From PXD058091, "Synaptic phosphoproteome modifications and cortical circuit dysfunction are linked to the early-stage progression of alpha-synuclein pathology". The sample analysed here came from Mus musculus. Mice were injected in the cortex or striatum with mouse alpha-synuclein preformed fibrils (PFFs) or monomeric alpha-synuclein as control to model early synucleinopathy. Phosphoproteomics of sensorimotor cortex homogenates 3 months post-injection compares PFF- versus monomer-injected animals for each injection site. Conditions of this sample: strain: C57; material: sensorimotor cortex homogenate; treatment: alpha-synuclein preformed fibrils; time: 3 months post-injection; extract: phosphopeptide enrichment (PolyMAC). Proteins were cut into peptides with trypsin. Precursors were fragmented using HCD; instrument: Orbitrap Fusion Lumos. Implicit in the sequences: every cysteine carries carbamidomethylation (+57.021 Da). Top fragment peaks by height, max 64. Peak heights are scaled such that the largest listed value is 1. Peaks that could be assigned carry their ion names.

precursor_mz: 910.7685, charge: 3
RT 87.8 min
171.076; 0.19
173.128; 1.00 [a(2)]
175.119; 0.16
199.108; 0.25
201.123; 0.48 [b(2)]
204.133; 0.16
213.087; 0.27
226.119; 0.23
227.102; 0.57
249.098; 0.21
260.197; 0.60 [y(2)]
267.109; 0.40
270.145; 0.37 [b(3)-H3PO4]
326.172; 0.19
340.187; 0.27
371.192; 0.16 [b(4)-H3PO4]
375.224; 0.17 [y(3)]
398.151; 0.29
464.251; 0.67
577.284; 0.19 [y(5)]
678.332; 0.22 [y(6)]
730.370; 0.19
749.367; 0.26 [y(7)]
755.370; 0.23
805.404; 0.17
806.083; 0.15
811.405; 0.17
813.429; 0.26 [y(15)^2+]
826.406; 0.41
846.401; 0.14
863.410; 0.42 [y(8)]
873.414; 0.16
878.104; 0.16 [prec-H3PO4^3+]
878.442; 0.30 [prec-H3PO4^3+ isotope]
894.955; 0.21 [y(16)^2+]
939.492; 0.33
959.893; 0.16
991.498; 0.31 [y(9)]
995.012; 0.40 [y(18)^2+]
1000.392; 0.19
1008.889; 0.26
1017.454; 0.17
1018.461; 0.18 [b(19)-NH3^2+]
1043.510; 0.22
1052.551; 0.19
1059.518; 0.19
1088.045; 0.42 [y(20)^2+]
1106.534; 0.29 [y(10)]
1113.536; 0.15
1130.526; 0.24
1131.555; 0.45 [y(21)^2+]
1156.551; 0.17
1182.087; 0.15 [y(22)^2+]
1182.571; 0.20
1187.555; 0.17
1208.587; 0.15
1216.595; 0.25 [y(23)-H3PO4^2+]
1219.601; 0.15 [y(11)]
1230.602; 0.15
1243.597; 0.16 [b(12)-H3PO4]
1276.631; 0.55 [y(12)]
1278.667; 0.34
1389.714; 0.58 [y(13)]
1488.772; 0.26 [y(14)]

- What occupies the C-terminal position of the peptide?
  Lysine, K.

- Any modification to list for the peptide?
  Yes (phosphorylation on S3).

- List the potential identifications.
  {"SLS[Phospho]TSGESLYHVLGLDKNATSDDIK": "95%"}

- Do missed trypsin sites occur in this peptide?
  Yes, 1: after K17.

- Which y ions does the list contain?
  y2, y3, y5, y6, y7, y8, y9, y10, y11, y12, y13, y14, y15, y16, y18, y20, y21 and y22.

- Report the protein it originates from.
  DnaJ homolog subfamily C member 5 (Dnajc5, P60904), residues 8 to 32.